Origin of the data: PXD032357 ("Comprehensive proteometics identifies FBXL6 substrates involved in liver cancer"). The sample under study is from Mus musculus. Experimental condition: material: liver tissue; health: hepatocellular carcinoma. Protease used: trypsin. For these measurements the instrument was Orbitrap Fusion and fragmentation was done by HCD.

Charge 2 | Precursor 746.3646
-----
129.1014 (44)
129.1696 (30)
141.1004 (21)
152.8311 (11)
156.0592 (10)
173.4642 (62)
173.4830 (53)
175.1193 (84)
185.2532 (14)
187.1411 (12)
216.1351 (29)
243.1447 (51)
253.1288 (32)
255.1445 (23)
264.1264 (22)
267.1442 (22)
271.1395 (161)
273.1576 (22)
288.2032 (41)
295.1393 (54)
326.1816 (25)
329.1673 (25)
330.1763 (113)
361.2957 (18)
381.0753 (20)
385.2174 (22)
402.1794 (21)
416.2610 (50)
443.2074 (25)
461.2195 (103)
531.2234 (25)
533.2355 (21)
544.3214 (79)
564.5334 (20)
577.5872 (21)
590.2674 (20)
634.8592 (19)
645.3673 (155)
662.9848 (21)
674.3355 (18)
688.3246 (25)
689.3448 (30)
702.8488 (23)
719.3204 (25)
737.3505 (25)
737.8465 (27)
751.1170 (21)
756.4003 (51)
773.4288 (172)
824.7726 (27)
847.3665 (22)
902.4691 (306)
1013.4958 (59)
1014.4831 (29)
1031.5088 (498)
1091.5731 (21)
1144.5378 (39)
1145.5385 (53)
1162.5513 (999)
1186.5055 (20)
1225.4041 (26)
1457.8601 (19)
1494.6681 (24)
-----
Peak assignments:
y1+: 175.1193
y2+: 288.2032
y3+: 416.2610
y4+: 544.3214
y5+: 645.3673
y6+: 773.4288
y7+: 902.4691
y8+: 1031.5088
y9+: 1162.5513
y10++: 702.8488
b2+: 330.1763
b3+: 461.2195
b4+: 590.2674
b6+: 847.3665
y6-NH3+: 756.4003
y8-H2O+: 1013.4958
y8-NH3+: 1014.4831
y9-H2O+: 1144.5378
y9-NH3+: 1145.5385
b3-H2O+: 443.2074
b9-H2O+: 1186.5055
precursor-H2O++: 737.3505
precursor-NH3++: 737.8465
Leading candidate: SK[GG]MEEQTQQIR (99%)
Molecular formula: C59H102N20O23S; Calculated monoisotopic mass: 1490.7147 Da; Error: -0.1 ppm; Share of listed intensity explained: 72%; Backbone bonds with an ion: 10 of 10; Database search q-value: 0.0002; Organism: Mus musculus; Observed mass: 1490.715 Da; Stretches of unproven order: none